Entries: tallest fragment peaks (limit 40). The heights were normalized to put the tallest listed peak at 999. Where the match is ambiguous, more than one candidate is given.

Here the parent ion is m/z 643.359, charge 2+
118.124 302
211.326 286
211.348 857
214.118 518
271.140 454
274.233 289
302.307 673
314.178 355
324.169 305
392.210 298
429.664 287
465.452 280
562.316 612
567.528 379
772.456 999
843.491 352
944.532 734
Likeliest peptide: VNGATAPIGISASK, 0.99
Mods: none; Intensity explained: 54%; Bond coverage: 7 of 13; Order not shown by the fragments: V1-N2, P7-I8, G9-I10, S11-K14
Interpreted peaks: y4 392.210, y6 562.316, y8 772.456, y9 843.491, y10 944.532, b2 214.118, b3 271.140, b4-H2O 324.169

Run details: The study's record names Hordeum vulgare and Rhizopus arrhizus. Brewer's spent grain, a brewing side stream, was fermented in solid state with the edible fungus Rhizopus oryzae to make a protein-rich extract for food use. Proteomics characterised the protein composition of raw and fermented spent grain and of protein extracts made from fermented and non-fermented grain, including different fermentation times. Conditions of this sample: treatment: solid-state fermentation with Rhizopus oryzae; material: brewer's spent grain. For digestion, trypsin was used. Spectra were acquired by HCD fragmentation; the instrument was Q Exactive HF.